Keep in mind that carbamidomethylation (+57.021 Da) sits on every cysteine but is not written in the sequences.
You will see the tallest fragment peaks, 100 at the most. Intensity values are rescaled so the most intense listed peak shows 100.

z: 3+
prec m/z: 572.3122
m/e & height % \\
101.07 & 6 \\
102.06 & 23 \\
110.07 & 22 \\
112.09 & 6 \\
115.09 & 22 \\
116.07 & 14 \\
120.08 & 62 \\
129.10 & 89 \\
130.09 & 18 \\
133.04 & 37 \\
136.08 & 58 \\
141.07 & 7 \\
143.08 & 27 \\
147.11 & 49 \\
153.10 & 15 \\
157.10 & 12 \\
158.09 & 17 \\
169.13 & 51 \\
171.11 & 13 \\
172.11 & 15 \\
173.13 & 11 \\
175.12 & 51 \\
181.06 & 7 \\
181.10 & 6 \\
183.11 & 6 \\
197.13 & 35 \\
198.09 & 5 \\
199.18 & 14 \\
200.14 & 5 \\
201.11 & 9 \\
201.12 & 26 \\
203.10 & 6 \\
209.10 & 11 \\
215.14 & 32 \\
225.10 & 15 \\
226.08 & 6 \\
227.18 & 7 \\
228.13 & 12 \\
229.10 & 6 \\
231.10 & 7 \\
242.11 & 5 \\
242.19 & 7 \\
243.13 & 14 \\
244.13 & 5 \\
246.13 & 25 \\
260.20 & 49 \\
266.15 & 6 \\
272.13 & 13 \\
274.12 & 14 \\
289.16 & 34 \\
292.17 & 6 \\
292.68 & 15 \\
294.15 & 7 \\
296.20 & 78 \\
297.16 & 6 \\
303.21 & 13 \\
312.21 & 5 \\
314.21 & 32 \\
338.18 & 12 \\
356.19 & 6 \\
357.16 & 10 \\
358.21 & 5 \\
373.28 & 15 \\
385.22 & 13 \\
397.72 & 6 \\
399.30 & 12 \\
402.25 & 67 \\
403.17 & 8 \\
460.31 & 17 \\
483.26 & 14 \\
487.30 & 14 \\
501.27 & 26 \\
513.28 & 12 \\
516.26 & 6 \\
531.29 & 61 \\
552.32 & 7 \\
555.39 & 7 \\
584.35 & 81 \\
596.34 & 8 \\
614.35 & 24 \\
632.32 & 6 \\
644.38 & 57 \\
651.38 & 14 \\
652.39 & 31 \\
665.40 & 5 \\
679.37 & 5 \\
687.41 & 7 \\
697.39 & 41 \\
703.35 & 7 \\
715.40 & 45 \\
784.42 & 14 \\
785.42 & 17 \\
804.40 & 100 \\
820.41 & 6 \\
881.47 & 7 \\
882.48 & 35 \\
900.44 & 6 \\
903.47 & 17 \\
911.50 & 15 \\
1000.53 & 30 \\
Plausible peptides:
- KAAETLTPVCLELGGR - 99%
Chemical formula: C73H127N21O24S | Theoretical neutral mass: 1713.9084 Da | Error: +3.7 ppm | Matched intensity: 37% | Protein: Beta-apo-4'-carotenal oxygenase (ylo-1, Q1K615)
Peaks accounted for: y1 at 175.12 | y3 at 289.16 | y4 at 402.25 | y5 at 531.29 | y5++ at 266.15 | y6 at 644.38 | y7 at 804.40 | y8 at 903.47 | y9 at 1000.53 | b2 at 200.14 | b5 at 501.27 | b6 at 614.35 | b7 at 715.40 | b7++ at 358.21 | b9 at 911.50 | y1-NH3 at 158.09 | y3-NH3 at 272.13 | y4-NH3 at 385.22 | y5-H2O at 513.28 | b2-NH3 at 183.11 | b5-H2O at 483.26 | b6-H2O at 596.34 | b7-H2O at 697.39 | b8-H2O++ at 397.72 | a7 at 687.41 | int LGG at 228.13 | int PVC at 357.16 | int CLE at 403.17 | Imm-E at 102.06 | Imm-R-NH3 at 112.09 | Imm-C(cam) at 133.04

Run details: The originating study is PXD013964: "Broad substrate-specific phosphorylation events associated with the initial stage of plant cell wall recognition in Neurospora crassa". The sample was sourced from Neurospora crassa. Sample details: strain: FGSC 2489; genotype: wild type; medium: Vogel's salts, pre-grown on 2% sucrose; treatment: cellobiose; dose: 0.5%; time: 2 minute. Proteins were cut into peptides with trypsin. Instrument: Q Exactive.